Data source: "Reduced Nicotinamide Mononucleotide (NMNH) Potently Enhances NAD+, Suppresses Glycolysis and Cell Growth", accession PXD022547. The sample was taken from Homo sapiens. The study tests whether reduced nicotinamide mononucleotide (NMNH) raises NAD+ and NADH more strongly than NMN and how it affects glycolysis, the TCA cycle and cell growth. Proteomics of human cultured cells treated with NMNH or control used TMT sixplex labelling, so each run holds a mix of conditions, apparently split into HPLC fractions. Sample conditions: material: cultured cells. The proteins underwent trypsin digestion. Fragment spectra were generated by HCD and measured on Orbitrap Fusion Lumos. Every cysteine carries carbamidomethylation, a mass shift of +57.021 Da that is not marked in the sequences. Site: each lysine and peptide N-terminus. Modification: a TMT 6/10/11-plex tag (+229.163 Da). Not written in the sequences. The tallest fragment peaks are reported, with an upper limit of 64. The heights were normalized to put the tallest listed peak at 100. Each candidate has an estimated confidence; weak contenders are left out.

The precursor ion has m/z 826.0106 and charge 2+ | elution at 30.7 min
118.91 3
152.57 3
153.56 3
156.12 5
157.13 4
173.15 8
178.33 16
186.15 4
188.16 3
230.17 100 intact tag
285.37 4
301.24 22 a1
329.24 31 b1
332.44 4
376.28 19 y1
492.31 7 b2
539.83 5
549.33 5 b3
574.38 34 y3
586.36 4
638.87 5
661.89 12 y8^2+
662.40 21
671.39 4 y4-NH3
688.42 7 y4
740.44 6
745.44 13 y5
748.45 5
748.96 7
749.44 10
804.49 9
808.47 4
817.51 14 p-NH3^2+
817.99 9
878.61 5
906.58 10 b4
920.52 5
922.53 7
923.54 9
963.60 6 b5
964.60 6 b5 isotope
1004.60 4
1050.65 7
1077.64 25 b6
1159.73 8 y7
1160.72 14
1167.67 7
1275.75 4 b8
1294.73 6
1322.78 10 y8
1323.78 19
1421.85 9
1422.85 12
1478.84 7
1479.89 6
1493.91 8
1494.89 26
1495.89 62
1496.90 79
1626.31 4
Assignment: VYGKGNPTK, 99%
Calculated mass: 1650.0073 Da
Mass error: -0.4 ppm
Bond coverage: 7 of 8
Organism: Homo sapiens
Order taken from the database: P7-T8